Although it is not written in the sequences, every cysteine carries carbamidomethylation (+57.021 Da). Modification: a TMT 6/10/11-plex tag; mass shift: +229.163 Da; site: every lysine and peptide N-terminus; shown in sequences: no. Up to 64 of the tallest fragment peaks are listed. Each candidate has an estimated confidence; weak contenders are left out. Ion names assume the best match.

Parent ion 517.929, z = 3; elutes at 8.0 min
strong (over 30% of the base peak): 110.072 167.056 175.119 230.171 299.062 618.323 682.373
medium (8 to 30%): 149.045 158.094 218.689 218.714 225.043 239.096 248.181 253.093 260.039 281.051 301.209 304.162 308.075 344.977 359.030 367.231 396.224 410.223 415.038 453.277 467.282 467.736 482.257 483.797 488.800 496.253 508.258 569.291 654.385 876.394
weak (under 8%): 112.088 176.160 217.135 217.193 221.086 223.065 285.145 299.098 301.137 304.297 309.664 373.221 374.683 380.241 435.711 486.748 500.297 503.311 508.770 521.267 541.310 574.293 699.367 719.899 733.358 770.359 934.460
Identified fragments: {"y(1) +R": 175.119, "y(5)": 521.267, "y(6) +P": 618.323, "y(6)^2": 309.664, "y(7) +D": 733.358, "y(8)^2 +H": 435.711, "b(1) +H": 367.231, "b(2) +D": 482.257, "b(3) +S": 569.291, "b(3)^2": 285.145, "b(4) +L": 682.373, "b(5)^2 +H": 410.223, "b(6) +D": 934.460, "b(6)^2": 467.736, "y(1)-17": 158.094, "imm. H": 110.072, "imm. R-17": 112.088, "intact tag": 230.171}
Peptide: HDSLHDPGTTSR
Probability: 0.99
Also possible: none
Formula: C61[13C]4H103N20[15N]O23 | Monoisotopic mass: 1550.7640 Da | Intensity explained: 41% | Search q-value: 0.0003 | Protein match: Ankyrin repeat and sterile alpha motif domain containing 1A (Anks1a, A0A8I6AJG9) | Protein positions: 879-890 | Neutral mass: 1550.765 Da

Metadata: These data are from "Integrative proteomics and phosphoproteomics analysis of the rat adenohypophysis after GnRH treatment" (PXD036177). The sample was taken from Rattus norvegicus. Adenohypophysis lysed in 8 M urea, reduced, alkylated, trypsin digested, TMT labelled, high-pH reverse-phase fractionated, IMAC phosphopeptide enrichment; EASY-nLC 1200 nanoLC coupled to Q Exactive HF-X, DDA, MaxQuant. The proteins underwent trypsin digestion. The fragments were produced by HCD.